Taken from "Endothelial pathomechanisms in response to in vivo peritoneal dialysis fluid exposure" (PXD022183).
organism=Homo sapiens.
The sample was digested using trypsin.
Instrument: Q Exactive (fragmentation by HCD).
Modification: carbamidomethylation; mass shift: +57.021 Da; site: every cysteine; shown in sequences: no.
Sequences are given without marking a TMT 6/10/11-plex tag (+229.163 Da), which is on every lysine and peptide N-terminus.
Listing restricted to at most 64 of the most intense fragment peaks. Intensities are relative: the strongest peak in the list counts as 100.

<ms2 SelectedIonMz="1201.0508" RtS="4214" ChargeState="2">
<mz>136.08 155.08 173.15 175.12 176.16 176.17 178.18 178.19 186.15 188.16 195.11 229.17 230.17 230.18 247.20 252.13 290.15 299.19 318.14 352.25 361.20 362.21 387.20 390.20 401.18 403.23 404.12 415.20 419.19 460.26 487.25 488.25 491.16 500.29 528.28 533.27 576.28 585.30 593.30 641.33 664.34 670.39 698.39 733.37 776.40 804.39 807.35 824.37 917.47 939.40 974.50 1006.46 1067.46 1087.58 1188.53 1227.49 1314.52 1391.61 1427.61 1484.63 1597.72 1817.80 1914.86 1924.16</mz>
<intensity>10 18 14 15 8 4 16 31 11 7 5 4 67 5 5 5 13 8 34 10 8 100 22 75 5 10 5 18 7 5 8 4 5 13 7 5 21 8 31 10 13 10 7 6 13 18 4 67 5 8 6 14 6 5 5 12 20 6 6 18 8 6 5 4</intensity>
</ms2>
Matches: {"CPPGYIGLSCQDCAPGYTR": 0.99}
Modifications: only the fixed ones; Matched intensity: 74%; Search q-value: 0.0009; Species: Homo sapiens; Measured neutral mass: 2400.087 Da; Order taken from the database: P15-T18
Peak annotations:
136.08  imm(Y)
155.08  int. PG
175.12  y1
195.11  int. PP
230.17  whole tag
252.13  int. PPG
318.14  int. PGY
362.21  a1
390.20  b1
404.12  int. CQD
415.20  int. PPGY
419.19  int. PGYT
487.25  b2
488.25  int. PGYIG
491.16  int. SCQD
528.28  int. PPGYI
576.28  y5-NH3
585.30  int. PPGYIG
593.30  y5
641.33  b4
664.34  y6
776.40  a5
804.39  b5
807.35  y7-NH3
824.37  y7
917.47  b6
939.40  y8
974.50  b7
1006.46  y18^2
1067.46  y9
1087.58  b8
1227.49  y10
1314.52  y11
1427.61  y12
1484.63  y13
1597.72  y14
1817.80  y16
1914.86  y17